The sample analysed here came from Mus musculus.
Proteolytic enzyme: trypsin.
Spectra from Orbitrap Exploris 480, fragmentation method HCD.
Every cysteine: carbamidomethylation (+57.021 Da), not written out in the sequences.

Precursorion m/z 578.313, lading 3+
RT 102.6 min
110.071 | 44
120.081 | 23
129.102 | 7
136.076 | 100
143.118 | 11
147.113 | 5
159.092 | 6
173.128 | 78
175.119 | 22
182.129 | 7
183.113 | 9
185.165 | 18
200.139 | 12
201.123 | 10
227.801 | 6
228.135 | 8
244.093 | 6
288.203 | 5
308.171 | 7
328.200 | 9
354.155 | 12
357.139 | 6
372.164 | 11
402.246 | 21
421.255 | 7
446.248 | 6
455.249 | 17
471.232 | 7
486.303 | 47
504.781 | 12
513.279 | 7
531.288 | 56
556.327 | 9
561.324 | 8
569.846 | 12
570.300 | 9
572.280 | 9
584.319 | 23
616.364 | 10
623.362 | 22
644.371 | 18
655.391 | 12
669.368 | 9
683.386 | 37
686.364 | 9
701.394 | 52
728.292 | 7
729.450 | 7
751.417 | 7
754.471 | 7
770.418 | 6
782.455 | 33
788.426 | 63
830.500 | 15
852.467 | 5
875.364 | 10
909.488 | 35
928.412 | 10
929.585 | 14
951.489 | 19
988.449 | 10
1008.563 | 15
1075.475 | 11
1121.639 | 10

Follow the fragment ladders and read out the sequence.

The 3+ precursor at m/z 578.313 corresponds to a neutral mass of 1731.917 Da.

y-ion ladder, read starting at the C-terminus, from H2O plus a proton (19.018):
y1 175.119: +156.101 = R
y2 288.203: +113.084 = L/I
y3 402.246: +114.043 = N
y4 531.288: +129.042 = E
y5 644.371: +113.083 = L/I
y6 701.394: +57.023 = G
y7 788.426: +87.032 = S
y8 951.489: +163.063 = Y
From the last y ion to the intact peptide (MH+): 781.44 = a gap of unknown composition

b ions: N-terminus first, starting mass one proton (1.007):
b(n) 421.255: +420.248 = a gap of unknown composition
b(n) 584.319: +163.064 = Y
b(n) 683.386: +99.067 = V
b(n) 782.455: +99.069 = V

The steps fix [420.248]YVVYSGLENLR, where a mass stands for residues that they leave open. Each L may be isoleucine.

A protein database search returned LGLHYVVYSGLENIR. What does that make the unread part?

Gap 420.248 -> LGLH (420.249)
Its calculated mass is 1731.931 Da, and the precursor gives 1731.917.

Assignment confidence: 90%
Labelled peaks: 136.076 Imm-Y, 788.426 y7, 531.288 y4, 701.394 y6, 110.071 Imm-H, 683.386 b6, 782.455 b7, 584.319 b5, 175.119 y1, 402.246 y3, 951.489 y8, 644.371 y5, 655.391 a6, 200.139 NI-28 internal, 143.118 a2, 556.327 a5, 228.135 NI internal, 471.232 GLHY internal, 421.255 b4, 308.171 GLH internal, 513.279 y4-18, 770.418 y7-18, 244.093 EN internal, 288.203 y2
Apparently also in the isolation window: SISFHPSGDFILVGTQHPTLR, 4+, precursor 578.06. Ions: 201.123 b2, 486.303 y4, 572.280 b5, 623.362 y5, 751.417 y6, 852.467 y7, 909.488 y8, 928.412 b9, 1008.563 y9, 1121.639 y10